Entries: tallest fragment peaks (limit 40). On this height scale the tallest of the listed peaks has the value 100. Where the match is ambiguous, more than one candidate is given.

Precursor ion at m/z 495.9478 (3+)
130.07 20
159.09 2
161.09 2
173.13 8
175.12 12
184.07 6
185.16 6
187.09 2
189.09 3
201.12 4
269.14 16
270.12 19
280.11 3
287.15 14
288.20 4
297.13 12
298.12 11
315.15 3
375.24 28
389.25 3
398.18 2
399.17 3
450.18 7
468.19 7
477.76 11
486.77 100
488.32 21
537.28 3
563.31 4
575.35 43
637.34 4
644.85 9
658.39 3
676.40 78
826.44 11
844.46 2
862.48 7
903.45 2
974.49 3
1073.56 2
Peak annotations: y1 (175.12) | a2 (185.16) | y9²⁺ (537.28) | y11²⁺ (637.34) | y7 (903.45) | y8 (974.49) | y9 (1073.56)
Interpretation: LVSIVADQLEKN(+0.98)R
Estimated probability: 55%
Alternative assignments: LVSIVADQ(+0.98)LEKNR (10%)

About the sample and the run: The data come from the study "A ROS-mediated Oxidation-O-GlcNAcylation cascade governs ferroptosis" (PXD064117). Taxon: Homo sapiens. The sample: material: gel band of OGT protein; extract: SDS-PAGE in-gel trypsin digest. Peptides were generated by digestion with trypsin. Spectra were recorded on Orbitrap Fusion Lumos using HCD fragmentation.